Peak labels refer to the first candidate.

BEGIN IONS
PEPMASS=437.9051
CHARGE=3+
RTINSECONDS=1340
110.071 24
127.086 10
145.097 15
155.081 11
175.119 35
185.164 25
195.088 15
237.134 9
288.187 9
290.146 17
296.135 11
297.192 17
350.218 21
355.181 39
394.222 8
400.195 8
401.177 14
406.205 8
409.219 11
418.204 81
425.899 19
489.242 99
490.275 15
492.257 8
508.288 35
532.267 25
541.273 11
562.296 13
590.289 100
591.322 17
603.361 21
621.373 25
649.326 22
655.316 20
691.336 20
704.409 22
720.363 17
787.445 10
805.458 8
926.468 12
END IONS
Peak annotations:
175.119  y1
290.146  y2
418.204  y3
489.242  y4
590.289  y5
691.336  y6
350.218  b3
508.288  b5
621.373  b6
400.195  y3-H2O
401.177  y3-NH3
541.273  y10-H2O++
490.275  b5-H2O
603.361  b6-H2O
704.409  b7-H2O
805.458  b8-H2O
185.164  a2
195.088  internal HG
237.134  internal VH
296.135  internal HGT
409.219  internal HGTL
110.071  H immonium
Candidates, best first:
  IVHGTLTTAQDR, almost certain
Modified residues: none
Elemental formula: C55H94N18O19
Calculated monoisotopic mass: 1310.6943 Da
Mass error: -0.6 ppm
Intensity explained: 69%
Bond coverage: 8 of 11
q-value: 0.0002

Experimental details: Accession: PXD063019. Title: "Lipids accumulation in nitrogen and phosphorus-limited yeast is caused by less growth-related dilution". The study's record names Yarrowia lipolytica and Rhodotorula toruloides. The sample: strain: IFO0880; material: cells; method: label-free data-dependent acquisition, Orbitrap Fusion Lumos. Digestion enzyme: trypsin. Fragmentation = HCD.